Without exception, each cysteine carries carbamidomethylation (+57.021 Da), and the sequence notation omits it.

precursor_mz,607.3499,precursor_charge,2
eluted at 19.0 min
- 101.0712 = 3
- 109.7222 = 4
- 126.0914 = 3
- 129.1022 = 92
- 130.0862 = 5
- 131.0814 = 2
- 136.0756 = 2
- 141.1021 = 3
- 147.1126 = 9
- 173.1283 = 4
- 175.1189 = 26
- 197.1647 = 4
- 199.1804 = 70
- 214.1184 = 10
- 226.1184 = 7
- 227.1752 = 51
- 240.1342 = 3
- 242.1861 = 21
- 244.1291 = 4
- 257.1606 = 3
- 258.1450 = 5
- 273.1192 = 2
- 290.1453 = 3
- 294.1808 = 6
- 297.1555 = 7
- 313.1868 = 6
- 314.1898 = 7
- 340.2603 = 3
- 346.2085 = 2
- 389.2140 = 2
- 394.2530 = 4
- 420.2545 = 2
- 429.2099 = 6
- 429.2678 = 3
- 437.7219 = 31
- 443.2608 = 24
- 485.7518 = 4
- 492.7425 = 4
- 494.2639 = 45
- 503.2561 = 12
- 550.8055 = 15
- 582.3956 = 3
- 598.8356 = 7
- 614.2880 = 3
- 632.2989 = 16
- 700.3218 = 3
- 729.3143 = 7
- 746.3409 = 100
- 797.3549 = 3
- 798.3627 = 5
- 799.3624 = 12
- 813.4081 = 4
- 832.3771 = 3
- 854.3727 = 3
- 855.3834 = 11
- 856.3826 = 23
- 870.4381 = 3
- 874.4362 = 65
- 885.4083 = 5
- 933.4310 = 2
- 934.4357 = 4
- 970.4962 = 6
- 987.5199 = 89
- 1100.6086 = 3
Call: LILKNENVDR, probability 99%
Calculated mass: 1212.6826 Da
Share of listed intensity explained: 67%
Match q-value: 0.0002
Source protein: Outer mitochondrial transmembrane helix translocase (ATAD1, Q8NBU5)
Organism: Homo sapiens
Interpreted peaks: y(1) at 175.1189, a(2) at 199.1804, internal-NV at 214.1184, b(2) at 227.1752, internal-LK at 242.1861, y(2)-17 at 273.1192, y(2) at 290.1453, b(3) at 340.2603, y(3) at 389.2140, y(7)-17^2 at 429.2099, y(7)^2 at 437.7219, y(8)-17^2 at 485.7518, y(8)^2 at 494.2639, y(4) at 503.2561, y(9)^2 at 550.8055, b(5) at 582.3956, parent-17^2 at 598.8356, y(5)-18 at 614.2880, y(5) at 632.2989, y(6)-17 at 729.3143, y(6) at 746.3409, y(7) at 874.4362, y(8)-17 at 970.4962, y(8) at 987.5199, y(9) at 1100.6086

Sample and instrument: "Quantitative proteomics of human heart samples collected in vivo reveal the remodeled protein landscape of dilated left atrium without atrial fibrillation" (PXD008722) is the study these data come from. The sample was sourced from Homo sapiens. The sample: material: right atrium biopsy; clinical group: mitral valve regurgitation; fraction: 9. Enzyme: trypsin. Spectra were recorded on Q Exactive using HCD fragmentation.